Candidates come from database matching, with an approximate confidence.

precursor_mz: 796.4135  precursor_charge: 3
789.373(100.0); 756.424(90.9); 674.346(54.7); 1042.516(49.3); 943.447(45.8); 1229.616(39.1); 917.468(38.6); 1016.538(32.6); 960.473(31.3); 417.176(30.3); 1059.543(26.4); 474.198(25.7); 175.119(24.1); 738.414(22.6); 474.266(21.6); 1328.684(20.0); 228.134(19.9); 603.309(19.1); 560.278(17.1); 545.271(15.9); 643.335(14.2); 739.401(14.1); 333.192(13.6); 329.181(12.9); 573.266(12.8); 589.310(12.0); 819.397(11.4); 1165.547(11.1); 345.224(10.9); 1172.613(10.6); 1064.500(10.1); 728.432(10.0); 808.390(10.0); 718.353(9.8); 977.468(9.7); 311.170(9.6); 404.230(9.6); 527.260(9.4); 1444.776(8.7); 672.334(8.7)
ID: KAEVNTIPGFDGVVK[Carbamyl]DAEEAVR
Reliability: 90%
Alternatives: none found
Modified residues: carbamylation on K15
Formula: C103H167N29O36
Calculated monoisotopic mass: 2386.2129 Da
Bonds covered: 12 of 21
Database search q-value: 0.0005
Taxon: Homo sapiens
Precursor neutral mass: 2386.219 Da
Peaks accounted for:
| m/z | ion |
|---|---|
| 789.373 | y7 |
| 756.424 | b7 |
| 674.346 | y6 |
| 1042.516 | y9-17 |
| 943.447 | y8-17 |
| 1229.616 | b12 |
| 960.473 | y8 |
| 417.176 | internal PGFD |
| 1059.543 | y9 |
| 474.198 | internal PGFDG |
| 175.119 | y1 |
| 738.414 | b7-18 |
| 474.266 | y4 |
| 1328.684 | b13 |
| 603.309 | y5 |
| 643.335 | b6 |
| 739.401 | b7-17 |
| 329.181 | b3 |
| 573.266 | internal PGFDGV |
| 345.224 | y3 |
| 728.432 | a7 |
| 311.170 | b3-18 |

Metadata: The sample was taken from Homo sapiens. Sample conditions: strain: SH-SY5Y; material: cells; genotype: stably expressing Tau minigene; treatment: GAPDH mRNA probe pull-down (control); extract: RNA antisense purification after UV crosslinking. Digestion was done with trypsin. MS2 spectra: HCD, acquired on Q Exactive HF.